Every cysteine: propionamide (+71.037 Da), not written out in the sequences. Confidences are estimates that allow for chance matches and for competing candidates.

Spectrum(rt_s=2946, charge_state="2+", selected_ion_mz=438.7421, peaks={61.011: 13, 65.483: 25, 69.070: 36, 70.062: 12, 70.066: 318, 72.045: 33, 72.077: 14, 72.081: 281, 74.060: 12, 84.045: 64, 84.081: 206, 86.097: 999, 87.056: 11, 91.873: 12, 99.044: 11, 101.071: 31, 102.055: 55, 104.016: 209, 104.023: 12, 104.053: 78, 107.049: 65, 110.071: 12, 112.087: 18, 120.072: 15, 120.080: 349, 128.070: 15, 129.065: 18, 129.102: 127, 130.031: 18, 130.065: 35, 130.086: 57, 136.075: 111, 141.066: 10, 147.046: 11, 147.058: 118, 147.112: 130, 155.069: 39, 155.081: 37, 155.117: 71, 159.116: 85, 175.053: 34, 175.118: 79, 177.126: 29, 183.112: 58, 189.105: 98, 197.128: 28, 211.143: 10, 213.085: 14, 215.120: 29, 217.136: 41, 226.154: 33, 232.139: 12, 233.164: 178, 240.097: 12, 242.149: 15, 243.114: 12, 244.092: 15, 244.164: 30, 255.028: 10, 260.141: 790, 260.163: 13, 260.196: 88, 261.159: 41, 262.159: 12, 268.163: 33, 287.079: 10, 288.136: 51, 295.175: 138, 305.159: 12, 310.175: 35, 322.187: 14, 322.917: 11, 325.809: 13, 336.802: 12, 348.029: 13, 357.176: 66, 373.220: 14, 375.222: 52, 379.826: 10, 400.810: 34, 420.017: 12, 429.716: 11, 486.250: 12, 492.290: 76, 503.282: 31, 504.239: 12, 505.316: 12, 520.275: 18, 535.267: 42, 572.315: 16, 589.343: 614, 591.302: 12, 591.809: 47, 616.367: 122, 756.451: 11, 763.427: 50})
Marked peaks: {"175.118": "y1 +R", "322.187": "y2 +F", "492.290": "y4 +GI", "589.343": "y5 +P", "295.175": "y5^2", "288.136": "b2 +CI", "305.159": "y2-17", "572.315": "y5-17", "147.058": "a1", "260.141": "a2", "155.081": "int PG", "211.143": "int IP", "268.163": "int IPG", "70.066": "imm P", "86.097": "imm L/I", "112.087": "imm R-17", "120.080": "imm F"}
Best match: CIPGIFR [moderate]
Precursor neutral mass: 875.470 Da
Likely co-fragmented peptide: IFLQDIK [z=2] - y1 147.112, y2 260.196, b2 261.159, y3 375.222, y4 503.282, y5 616.367, y6 763.427

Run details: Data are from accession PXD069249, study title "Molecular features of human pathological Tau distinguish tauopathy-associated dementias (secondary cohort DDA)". Sample: Homo sapiens. Experimental condition: material: brain tissue, Brodmann area 39; extract: sarkosyl-insoluble fraction; clinical group: Pick's disease. Proteins were digested with trypsin. Recorded with HCD fragmentation (instrument: Q Exactive HF).